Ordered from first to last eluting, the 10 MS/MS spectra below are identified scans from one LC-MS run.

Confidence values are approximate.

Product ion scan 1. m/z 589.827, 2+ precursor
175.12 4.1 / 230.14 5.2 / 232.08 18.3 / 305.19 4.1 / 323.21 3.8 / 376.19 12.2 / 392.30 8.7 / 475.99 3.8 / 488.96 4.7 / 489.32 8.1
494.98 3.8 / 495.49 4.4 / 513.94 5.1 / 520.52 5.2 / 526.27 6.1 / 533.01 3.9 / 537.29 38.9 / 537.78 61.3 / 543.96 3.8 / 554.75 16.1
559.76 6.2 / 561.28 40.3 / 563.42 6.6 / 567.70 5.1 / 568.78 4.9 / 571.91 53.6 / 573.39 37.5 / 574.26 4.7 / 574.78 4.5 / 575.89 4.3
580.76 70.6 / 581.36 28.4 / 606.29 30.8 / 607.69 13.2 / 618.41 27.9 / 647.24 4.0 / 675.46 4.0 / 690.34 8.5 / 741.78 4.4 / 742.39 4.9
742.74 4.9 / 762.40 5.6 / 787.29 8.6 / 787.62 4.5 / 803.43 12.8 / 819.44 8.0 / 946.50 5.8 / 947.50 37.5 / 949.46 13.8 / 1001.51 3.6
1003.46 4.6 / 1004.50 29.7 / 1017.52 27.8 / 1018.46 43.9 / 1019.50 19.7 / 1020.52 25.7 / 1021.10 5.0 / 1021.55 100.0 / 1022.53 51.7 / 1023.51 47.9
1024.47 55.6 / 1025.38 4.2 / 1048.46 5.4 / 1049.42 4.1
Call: (tmtpro)-ALEGSGQGR (very high)
Modified residues: a TMTpro tag on the N-terminus
Share of listed intensity explained: 26%
Interpreted peaks:
- y1, 175.12
- y2, 232.08
- b1, 376.19
- b2, 489.32
- y6, 561.28
- precursor-H2O^2, 580.76
- b3, 618.41
- b4, 675.46
- y7, 690.34
- b5, 762.40
- y8, 803.43
- b6, 819.44
- b7, 947.50
- b8, 1004.50

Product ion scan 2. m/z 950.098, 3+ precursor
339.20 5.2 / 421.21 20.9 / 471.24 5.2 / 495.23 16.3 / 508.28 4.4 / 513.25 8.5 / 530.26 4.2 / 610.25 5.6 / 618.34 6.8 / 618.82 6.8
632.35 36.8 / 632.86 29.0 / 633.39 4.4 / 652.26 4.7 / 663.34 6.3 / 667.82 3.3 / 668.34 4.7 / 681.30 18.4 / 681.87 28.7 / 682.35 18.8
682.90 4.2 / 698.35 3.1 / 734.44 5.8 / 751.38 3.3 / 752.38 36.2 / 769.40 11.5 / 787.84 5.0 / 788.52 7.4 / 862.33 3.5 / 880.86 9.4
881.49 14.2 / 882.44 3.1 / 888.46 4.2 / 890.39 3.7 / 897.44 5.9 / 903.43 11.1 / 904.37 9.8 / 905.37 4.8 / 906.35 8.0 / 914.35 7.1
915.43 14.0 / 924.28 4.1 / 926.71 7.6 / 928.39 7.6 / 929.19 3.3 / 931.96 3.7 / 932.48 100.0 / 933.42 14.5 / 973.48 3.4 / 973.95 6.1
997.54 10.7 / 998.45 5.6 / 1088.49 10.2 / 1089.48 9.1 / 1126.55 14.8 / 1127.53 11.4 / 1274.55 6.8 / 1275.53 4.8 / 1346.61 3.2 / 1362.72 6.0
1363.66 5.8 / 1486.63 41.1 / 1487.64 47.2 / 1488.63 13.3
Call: (tmtpro)-AGYGTQDEHVPDADGQPSESAPC(cam)R (high)
Modified residues: a TMTpro tag on the N-terminus and carbamidomethylation on C23
Share of listed intensity explained: 35%
Interpreted peaks:
- b9^2, 632.35
- b10^2, 681.87
- b12^2, 787.84
- b14^2, 880.86
- y8, 903.43
- y17^2, 926.71
- b16^2, 973.48
- b7, 997.54
- b7 isotope, 998.45
- y10, 1088.49
- b8, 1126.55
- b8 isotope, 1127.53
- y12, 1274.55
- y12 isotope, 1275.53
- b10, 1362.72
- b10 isotope, 1363.66
- y14, 1486.63
- y14 isotope, 1487.64

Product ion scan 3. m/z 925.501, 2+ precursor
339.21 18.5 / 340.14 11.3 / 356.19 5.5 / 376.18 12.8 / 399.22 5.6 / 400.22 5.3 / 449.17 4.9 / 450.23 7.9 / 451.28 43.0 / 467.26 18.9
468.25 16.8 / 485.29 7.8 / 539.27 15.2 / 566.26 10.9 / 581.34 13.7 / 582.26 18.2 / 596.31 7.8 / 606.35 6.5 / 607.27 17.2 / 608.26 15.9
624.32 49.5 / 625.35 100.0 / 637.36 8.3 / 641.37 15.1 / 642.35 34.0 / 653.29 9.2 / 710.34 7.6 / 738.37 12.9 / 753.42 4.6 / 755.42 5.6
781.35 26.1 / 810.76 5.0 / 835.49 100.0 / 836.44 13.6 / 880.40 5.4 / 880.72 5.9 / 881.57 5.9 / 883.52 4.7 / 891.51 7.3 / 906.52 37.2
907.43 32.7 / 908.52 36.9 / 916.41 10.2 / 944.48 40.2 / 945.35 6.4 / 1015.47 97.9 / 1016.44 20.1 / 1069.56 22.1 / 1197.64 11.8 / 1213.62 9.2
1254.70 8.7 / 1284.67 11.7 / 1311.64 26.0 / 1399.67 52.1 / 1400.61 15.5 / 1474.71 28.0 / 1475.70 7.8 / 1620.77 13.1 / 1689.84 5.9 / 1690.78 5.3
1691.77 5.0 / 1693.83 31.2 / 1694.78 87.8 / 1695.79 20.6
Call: (tmtpro)-AYGGGAYAPTADK(tmtpro) (very high)
Modified residues: a TMTpro tag on the N-terminus and a TMTpro tag on K13
Share of listed intensity explained: 58%
Interpreted peaks:
- b1, 376.18
- y1, 451.28
- b2, 539.27
- y2, 566.26
- b3, 596.31
- a4, 625.35
- y3, 637.36
- b4, 653.29
- b5, 710.34
- y4, 738.37
- a6, 753.42
- b6, 781.35
- y5, 835.49
- y5 isotope, 836.44
- y6, 906.52
- b7, 944.48
- b7 isotope, 945.35
- b8, 1015.47
- b8 isotope, 1016.44
- y7, 1069.56
- y9, 1197.64
- b10, 1213.62
- y10, 1254.70
- b11, 1284.67
- y11, 1311.64
- b12, 1399.67
- b12 isotope, 1400.61
- y12, 1474.71
- y12 isotope, 1475.70

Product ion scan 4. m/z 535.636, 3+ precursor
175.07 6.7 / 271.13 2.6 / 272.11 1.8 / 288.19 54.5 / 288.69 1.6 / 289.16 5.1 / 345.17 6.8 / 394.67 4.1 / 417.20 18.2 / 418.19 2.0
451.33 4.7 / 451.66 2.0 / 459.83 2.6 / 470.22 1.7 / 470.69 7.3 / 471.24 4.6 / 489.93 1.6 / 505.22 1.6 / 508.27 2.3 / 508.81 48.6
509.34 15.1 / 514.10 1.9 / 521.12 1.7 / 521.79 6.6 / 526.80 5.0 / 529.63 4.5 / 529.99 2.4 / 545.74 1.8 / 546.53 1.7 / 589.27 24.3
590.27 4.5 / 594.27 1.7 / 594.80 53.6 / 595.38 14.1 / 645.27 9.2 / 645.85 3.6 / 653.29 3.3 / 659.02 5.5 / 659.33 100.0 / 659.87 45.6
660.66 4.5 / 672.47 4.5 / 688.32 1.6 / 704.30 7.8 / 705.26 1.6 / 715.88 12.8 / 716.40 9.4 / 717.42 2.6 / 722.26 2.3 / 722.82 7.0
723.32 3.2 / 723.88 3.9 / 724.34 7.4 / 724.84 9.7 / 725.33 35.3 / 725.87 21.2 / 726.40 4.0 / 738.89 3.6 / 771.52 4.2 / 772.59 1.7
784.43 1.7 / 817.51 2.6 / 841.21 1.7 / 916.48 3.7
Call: (tmtpro)-RVEVLDGDEIR (very high)
Modified residues: a TMTpro tag on the N-terminus
Share of listed intensity explained: 57%
Interpreted peaks:
- y1, 175.07
- y2-NH3, 271.13
- y2, 288.19
- b3^2, 345.17
- y3, 417.20
- y3 isotope, 418.19
- b5^2, 451.33
- b6^2, 508.81
- y5, 589.27
- y5 isotope, 590.27
- b8^2, 594.80
- b9^2, 659.33
- b3-NH3, 672.47
- y6, 704.30
- y6 isotope, 705.26
- b10^2, 715.88
- b4-NH3, 771.52
- b4-NH3 isotope, 772.59
- y7, 817.51
- y8, 916.48

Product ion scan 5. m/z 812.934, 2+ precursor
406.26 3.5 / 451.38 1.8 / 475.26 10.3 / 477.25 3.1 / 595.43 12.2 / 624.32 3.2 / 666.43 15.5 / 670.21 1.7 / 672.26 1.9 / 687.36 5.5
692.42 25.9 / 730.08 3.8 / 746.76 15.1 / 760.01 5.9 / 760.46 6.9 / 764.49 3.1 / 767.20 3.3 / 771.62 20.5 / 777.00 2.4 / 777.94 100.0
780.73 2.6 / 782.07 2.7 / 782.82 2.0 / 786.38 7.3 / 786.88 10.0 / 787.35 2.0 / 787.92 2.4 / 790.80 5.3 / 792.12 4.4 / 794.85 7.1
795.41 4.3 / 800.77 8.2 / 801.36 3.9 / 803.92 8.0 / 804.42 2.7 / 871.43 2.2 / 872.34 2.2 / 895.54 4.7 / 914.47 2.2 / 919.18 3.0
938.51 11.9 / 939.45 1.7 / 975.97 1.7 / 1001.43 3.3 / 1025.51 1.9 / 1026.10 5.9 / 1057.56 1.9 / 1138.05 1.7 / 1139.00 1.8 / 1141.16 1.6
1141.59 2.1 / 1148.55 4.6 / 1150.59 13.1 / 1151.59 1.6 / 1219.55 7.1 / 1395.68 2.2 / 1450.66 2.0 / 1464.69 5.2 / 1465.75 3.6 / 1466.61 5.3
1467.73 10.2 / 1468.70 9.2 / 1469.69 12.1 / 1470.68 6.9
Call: (tmtpro)-TAFSLNPDQTAR (high)
Modified residues: a TMTpro tag on the N-terminus
Share of listed intensity explained: 19%
Interpreted peaks:
- b1, 406.26
- y4, 475.26
- b2, 477.25
- b3, 624.32
- y6, 687.36
- y7, 801.36
- precursor-H2O^2, 803.92
- y8, 914.47
- b6, 938.51
- b6 isotope, 939.45
- y9, 1001.43
- y10, 1148.55
- b8, 1150.59
- b8 isotope, 1151.59
- y11, 1219.55
- b11, 1450.66

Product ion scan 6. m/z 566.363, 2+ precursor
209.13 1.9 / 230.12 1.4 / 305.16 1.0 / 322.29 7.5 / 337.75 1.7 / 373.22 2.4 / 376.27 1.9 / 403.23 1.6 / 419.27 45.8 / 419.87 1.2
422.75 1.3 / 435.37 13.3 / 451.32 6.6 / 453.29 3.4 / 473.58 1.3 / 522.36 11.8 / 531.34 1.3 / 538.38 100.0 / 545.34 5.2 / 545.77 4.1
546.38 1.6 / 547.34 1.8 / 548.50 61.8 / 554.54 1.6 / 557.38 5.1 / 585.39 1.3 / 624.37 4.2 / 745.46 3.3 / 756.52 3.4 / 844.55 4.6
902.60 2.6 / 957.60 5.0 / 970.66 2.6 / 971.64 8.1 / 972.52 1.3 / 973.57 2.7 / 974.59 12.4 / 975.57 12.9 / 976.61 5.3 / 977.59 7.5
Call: (tmtpro)-AGLQAVLR (high)
Modified residues: a TMTpro tag on the N-terminus
Share of listed intensity explained: 6%
Interpreted peaks:
- precursor-H2O^2, 557.38
- b5, 745.46
- y7, 756.52
- b6, 844.55
- b7, 957.60

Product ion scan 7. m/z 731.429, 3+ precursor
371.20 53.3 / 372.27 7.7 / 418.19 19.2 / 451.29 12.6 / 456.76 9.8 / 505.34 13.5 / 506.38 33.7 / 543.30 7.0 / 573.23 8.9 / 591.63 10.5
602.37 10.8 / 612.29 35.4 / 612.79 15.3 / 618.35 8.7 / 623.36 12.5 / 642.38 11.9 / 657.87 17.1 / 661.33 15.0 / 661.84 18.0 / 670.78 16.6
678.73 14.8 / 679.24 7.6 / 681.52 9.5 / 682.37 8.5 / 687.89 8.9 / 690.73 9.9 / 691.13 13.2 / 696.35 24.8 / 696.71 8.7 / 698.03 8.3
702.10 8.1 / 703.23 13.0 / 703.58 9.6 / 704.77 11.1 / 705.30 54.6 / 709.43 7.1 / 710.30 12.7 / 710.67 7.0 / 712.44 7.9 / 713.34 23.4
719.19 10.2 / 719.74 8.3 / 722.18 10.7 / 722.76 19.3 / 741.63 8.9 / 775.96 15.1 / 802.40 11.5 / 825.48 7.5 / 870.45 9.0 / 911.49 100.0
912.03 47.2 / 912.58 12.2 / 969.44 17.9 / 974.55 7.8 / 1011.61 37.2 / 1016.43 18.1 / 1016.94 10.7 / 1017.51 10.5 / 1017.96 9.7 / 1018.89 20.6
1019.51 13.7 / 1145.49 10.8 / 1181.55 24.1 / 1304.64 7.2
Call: (tmtpro)-ARVPALVPDVEVVGDPVR (high)
Modified residues: a TMTpro tag on the N-terminus
Share of listed intensity explained: 38%
Interpreted peaks:
- y3, 371.20
- y3 isotope, 372.27
- b6^2, 456.76
- b7^2, 506.38
- y5, 543.30
- y11^2, 591.63
- b9^2, 612.29
- y6, 642.38
- b10^2, 661.84
- b12^2, 775.96
- b13^2, 825.48
- y8, 870.45
- b15^2, 911.49
- y9, 969.44
- b7, 1011.61
- y11, 1181.55
- b10-H2O, 1304.64

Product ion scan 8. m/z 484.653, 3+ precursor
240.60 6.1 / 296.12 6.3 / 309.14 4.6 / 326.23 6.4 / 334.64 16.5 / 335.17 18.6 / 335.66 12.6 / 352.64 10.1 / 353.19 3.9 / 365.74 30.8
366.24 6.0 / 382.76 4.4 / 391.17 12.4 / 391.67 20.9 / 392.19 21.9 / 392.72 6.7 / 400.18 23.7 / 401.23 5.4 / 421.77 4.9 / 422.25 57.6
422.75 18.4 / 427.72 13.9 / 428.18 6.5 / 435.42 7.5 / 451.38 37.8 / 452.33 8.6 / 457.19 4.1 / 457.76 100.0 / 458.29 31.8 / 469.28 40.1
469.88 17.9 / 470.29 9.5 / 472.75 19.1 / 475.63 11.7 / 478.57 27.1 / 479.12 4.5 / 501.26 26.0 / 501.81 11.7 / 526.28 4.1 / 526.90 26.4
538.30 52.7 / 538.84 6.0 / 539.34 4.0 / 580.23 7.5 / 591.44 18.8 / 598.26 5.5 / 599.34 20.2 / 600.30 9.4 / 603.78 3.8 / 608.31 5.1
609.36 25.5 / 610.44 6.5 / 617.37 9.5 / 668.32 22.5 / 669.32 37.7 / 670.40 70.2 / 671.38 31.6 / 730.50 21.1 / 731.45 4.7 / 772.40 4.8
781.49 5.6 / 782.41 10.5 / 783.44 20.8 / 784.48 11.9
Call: (tmtpro)-ALQLLASK(tmtpro) (very high)
Modified residues: a TMTpro tag on the N-terminus and a TMTpro tag on K8
Share of listed intensity explained: 39%
Interpreted peaks:
- b4^2, 365.74
- b5^2, 422.25
- y1, 451.38
- y1 isotope, 452.33
- b6^2, 457.76
- b7^2, 501.26
- y2, 538.30
- y7^2, 538.84
- y3-H2O, 591.44
- b3-H2O, 599.34
- b3-H2O isotope, 600.30
- y3, 609.36
- y3 isotope, 610.44
- b3, 617.37
- b4, 730.50
- b4 isotope, 731.45

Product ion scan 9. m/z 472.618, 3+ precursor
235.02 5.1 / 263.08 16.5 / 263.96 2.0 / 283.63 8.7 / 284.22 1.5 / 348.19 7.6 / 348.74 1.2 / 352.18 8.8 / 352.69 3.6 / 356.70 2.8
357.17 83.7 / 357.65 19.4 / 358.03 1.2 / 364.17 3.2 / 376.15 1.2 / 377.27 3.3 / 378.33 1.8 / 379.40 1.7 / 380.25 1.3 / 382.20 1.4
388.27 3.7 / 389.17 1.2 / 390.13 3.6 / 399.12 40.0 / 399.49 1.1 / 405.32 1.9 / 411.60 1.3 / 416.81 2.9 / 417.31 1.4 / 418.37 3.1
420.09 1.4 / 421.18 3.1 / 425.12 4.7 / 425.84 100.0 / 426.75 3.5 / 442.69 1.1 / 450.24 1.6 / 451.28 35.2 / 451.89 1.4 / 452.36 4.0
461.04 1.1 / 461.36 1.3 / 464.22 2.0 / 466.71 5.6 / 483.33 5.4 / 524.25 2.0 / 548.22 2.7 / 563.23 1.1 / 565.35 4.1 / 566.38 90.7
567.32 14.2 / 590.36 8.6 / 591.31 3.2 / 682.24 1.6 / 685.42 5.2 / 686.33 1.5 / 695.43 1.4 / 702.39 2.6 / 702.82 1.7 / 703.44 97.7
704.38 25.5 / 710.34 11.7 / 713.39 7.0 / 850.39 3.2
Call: (tmtpro)-IDGLFDK(tmtpro) (very high)
Modified residues: a TMTpro tag on the N-terminus and a TMTpro tag on K7
Share of listed intensity explained: 73%
Interpreted peaks:
- y2^2, 283.63
- b4^2, 352.18
- y3^2, 357.17
- b5-H2O^2, 416.81
- b1, 418.37
- b5^2, 425.84
- y1, 451.28
- b6^2, 483.33
- y2, 566.38
- y2 isotope, 567.32
- b3, 590.36
- b3 isotope, 591.31
- b4-H2O, 685.42
- b4-H2O isotope, 686.33
- b4, 703.44
- b4 isotope, 704.38
- y3, 713.39
- b5, 850.39

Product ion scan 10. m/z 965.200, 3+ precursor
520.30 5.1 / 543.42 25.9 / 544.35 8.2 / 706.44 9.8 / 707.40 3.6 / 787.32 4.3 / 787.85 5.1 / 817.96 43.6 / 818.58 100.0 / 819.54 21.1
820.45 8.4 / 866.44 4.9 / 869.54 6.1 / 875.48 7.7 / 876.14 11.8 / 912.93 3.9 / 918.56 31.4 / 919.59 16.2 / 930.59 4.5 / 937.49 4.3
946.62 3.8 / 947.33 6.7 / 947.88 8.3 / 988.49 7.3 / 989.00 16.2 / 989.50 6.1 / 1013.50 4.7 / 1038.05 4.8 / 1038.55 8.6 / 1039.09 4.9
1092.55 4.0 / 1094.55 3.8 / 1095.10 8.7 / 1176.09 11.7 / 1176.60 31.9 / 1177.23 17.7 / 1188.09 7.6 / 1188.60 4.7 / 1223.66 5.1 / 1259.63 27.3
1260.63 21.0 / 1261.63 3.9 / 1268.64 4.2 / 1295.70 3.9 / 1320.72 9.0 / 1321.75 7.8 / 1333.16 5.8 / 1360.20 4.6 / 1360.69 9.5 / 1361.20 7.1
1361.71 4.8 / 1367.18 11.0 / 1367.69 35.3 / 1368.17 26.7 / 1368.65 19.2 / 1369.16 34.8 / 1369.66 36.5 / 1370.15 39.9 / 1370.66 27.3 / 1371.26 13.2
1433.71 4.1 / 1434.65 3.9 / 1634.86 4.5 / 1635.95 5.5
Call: (tmtpro)-GSAWIVPEDGTRPQLIGPGDLAIAR (very high)
Modified residues: a TMTpro tag on the N-terminus
Share of listed intensity explained: 37%
Interpreted peaks:
- b3, 520.30
- y5, 543.42
- y5 isotope, 544.35
- b4, 706.44
- b4 isotope, 707.40
- y16^2, 817.96
- y9, 869.54
- y17^2, 875.48
- b6, 918.56
- b6 isotope, 919.59
- b15-H2O^2 or b15-NH3^2, 947.88
- y19^2, 989.00
- y20^2, 1038.55
- y21^2, 1095.10
- b20^2, 1176.60
- b9, 1259.63
- b9 isotope, 1260.63
- y13, 1320.72
- y13 isotope, 1321.75
- b24^2, 1360.69
- y16, 1634.86
- y16 isotope, 1635.95

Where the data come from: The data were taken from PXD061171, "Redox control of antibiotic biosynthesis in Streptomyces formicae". The sample analysed here came from Streptomyces formicae. Sample conditions: material: whole-cell biomass; medium: SFM agar; time: 5 days growth. Protease: trypsin. Acquired on Orbitrap Eclipse with CID. Expect fragment mass errors of up to 0.5 m/z.